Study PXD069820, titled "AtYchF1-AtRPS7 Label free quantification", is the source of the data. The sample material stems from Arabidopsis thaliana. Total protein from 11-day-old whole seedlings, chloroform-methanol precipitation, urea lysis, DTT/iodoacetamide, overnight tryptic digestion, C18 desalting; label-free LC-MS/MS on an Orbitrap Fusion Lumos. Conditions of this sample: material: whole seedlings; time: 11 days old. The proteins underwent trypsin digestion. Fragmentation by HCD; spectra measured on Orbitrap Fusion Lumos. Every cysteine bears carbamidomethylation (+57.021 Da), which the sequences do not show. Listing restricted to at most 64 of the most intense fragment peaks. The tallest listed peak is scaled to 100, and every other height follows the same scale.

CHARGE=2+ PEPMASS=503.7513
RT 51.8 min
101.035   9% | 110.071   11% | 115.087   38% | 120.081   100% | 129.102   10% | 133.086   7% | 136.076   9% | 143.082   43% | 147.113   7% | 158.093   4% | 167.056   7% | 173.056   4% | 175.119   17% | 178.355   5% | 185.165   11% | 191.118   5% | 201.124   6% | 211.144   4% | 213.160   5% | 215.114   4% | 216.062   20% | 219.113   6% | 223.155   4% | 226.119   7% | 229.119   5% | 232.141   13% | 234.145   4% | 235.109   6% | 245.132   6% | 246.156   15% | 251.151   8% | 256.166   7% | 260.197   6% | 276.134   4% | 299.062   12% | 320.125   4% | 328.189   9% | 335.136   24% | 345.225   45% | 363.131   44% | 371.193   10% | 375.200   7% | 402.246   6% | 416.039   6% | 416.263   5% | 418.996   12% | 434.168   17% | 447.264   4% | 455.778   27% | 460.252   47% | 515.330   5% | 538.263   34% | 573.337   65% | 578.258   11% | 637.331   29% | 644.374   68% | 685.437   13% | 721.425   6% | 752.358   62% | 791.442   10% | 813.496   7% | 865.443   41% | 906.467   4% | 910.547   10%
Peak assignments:
y1 +R: 175.119
y2 +G: 232.141
y3 +I: 345.225
y4 +D: 460.252
y5 +I: 573.337
y6 +A: 644.374
y7 +F: 791.442
y8 +D: 906.467
b1 +(carb)-G: 101.035
b2 +D: 216.062
b3 +F: 363.131
b4 +A: 434.168
y1-NH3: 158.093
y2-NH3: 215.114
a3: 335.136
FA-CO internal: 191.118
ID-CO internal: 201.124
FA internal: 219.113
ID internal: 229.119
immonium F: 120.081
Assignment: (carb)-GDFAIDIGR
Posterior probability: 0.90
Next best: none found
Explained intensity: 49%
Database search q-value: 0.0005
From protein: Nucleoside diphosphate kinase 1 (NDK1, P39207)
Neutral mass: 1005.488 Da